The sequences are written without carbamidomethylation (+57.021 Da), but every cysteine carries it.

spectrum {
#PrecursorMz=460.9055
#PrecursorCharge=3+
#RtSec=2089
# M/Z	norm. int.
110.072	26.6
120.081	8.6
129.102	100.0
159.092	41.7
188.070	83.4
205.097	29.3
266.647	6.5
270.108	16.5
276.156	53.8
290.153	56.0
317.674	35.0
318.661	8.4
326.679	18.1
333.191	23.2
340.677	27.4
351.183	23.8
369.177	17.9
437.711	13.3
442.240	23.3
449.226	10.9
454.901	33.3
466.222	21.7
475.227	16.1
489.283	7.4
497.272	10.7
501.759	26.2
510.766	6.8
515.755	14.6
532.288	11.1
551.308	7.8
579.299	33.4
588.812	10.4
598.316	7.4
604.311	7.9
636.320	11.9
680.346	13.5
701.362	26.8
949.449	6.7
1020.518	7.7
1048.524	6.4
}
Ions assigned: y1 (205.097), y2 (333.191), y4 (489.283), y5 (604.311), y6 (701.362), y6++ (351.183), b4 (442.240), b5 (579.299), b5++ (290.153), b6 (680.346), b6++ (340.677), b9 (949.449), b9++ (475.227), b10 (1048.524), b11++ (588.812), b8-H2O++ (437.711), b9-H2O++ (466.222), b10-H2O++ (515.755), a5 (551.308), a10 (1020.518), precursor-H2O+++ (454.901), int PDG (270.108), int PDGV (369.177), int PDGVK (497.272), imm H (110.072), imm W (159.092)
First choice: GRVEHTPDGVKW [99%]
Precursor mass error: +0.1 ppm | Backbone bonds with an ion: 8 of 11 | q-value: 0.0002

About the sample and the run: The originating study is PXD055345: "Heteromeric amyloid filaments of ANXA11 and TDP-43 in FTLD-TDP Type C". Organism(s): Homo sapiens. The sample: material: prefrontal cortex, sarkosyl-insoluble filament extract; clinical group: FTLD-TDP type C; extract: sarkosyl-insoluble, chymotrypsin digest; fraction: 2. Cleavage enzyme: chymotrypsin. Precursors were fragmented using HCD; instrument: Q Exactive Plus.